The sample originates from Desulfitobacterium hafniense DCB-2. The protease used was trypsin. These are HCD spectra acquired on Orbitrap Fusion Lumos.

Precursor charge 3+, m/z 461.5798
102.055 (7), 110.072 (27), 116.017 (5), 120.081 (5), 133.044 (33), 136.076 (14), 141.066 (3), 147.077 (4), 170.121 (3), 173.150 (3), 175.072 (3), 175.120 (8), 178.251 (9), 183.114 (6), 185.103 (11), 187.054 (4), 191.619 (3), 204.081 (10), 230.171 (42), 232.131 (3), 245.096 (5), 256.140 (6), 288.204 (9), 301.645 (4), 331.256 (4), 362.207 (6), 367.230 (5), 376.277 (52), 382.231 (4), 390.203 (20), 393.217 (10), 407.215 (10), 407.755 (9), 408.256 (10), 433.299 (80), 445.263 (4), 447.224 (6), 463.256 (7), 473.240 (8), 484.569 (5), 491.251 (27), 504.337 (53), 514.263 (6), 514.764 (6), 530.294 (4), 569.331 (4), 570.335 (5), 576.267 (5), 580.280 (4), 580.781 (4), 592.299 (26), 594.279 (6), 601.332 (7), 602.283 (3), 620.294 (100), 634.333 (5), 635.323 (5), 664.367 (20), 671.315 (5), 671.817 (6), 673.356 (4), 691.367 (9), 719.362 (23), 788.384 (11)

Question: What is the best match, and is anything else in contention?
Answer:
1) [TMT6plex]-C[Carbamidomethyl]TEVC[Carbamidomethyl]AGK[TMT6plex], probability 0.99

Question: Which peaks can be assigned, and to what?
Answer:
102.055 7 immonium E
110.072 27 none
116.017 5 none
120.081 5 none
133.044 33 immonium C(cam)
136.076 14 none
141.066 3 none
147.077 4 none
170.121 3 none
173.150 3 none
175.072 3 none
175.120 8 none
178.251 9 none
183.114 6 none
185.103 11 none
187.054 4 none
191.619 3 none
204.081 10 none
230.171 42 tag ion
232.131 3 none
245.096 5 none
256.140 6 none
288.204 9 none
301.645 4 none
331.256 4 none
362.207 6 a1
367.230 5 none
376.277 52 y1
382.231 4 none
390.203 20 b1
393.217 10 none
407.215 10 none
407.755 9 none
408.256 10 none
433.299 80 y2
445.263 4 none
447.224 6 none
463.256 7 a2
473.240 8 b2-H2O
484.569 5 none
491.251 27 b2
504.337 53 y3
514.263 6 none
514.764 6 none
530.294 4 none
569.331 4 none
570.335 5 none
576.267 5 none
580.280 4 none
580.781 4 none
592.299 26 a3
594.279 6 none
601.332 7 none
602.283 3 b3-H2O
620.294 100 b3
634.333 5 none
635.323 5 none
664.367 20 y4
671.315 5 none
671.817 6 none
673.356 4 none
691.367 9 a4
719.362 23 b4
788.384 11 none